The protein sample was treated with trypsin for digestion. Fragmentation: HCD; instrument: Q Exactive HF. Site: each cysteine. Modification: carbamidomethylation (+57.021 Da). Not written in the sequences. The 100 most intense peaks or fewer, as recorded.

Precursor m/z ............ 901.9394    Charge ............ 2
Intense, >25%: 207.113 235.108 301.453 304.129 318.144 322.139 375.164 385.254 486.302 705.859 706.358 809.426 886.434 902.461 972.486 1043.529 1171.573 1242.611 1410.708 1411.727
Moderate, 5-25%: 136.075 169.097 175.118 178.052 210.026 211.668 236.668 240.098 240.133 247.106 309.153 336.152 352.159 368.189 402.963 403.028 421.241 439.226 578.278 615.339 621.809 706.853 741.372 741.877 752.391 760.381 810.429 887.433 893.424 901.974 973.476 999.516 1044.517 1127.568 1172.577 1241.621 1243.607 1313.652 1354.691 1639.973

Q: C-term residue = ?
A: R = arginine.

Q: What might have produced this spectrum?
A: SFSAPAAQAYGHETPLR - 90%

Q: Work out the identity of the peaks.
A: 136.075 imm(Y), 169.097 internal AP, 175.118 y1, 207.113 a2, 235.108 b2, 240.133 internal APA, 304.129 b3-H2O, 322.139 b3, 368.189 internal PAAQ, 375.164 b4-H2O, 385.254 y3, 439.226 internal PAAQA, 486.302 y4, 615.339 y5, 621.809 y11++, 705.859 y13++, 706.358 y13++ M+1, 741.372 y14++, 741.877 y14++ M+1, 752.391 y6, 809.426 y7, 810.429 y7 M+1, 893.424 precursor-NH3++, 972.486 y8, 1043.529 y9, 1171.573 y10, 1172.577 y10 M+1, 1242.611 y11, 1243.607 y11 M+1, 1313.652 y12, 1410.708 y13